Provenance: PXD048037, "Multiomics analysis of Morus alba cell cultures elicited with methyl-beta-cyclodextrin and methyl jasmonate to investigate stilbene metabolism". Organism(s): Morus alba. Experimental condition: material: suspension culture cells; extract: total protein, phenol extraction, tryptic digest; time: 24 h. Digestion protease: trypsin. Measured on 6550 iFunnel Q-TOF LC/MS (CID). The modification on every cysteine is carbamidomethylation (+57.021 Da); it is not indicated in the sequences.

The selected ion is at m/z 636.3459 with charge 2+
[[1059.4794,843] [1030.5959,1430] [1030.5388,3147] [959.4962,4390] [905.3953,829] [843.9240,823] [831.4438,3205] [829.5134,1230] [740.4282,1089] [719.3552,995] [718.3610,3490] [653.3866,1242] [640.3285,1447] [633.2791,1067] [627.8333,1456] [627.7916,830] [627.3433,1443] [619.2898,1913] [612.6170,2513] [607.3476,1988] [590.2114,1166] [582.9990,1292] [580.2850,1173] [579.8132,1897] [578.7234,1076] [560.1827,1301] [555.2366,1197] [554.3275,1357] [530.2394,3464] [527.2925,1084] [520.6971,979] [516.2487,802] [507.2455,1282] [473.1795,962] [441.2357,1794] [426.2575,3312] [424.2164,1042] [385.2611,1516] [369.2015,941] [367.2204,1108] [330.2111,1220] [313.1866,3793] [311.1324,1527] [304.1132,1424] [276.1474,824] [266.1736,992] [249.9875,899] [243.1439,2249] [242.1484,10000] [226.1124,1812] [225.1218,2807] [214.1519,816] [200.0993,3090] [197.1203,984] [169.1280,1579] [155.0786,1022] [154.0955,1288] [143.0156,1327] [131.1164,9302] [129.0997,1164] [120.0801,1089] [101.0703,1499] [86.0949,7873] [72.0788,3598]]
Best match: LQAQLVDVEEK, probability 99%
Modifications: none; Chemical formula: C55H94N14O20; Calculated mass: 1270.6769 Da; Mass error: +0.3 ppm; Matched intensity: 42%; Bonds covered: 5 of 10; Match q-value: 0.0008
Fragment matches:
619.29 → y5
718.36 → y6
831.44 → y7
959.50 → y8
1030.54 → y9
242.15 → b2
313.19 → b3
554.33 → b5
653.39 → b6
225.12 → b2-17
424.22 → b4-17
214.15 → a2
627.34 → prec-18^2
627.83 → prec-17^2
72.08 → Imm-V
86.09 → Imm-L/I
101.07 → Imm-Q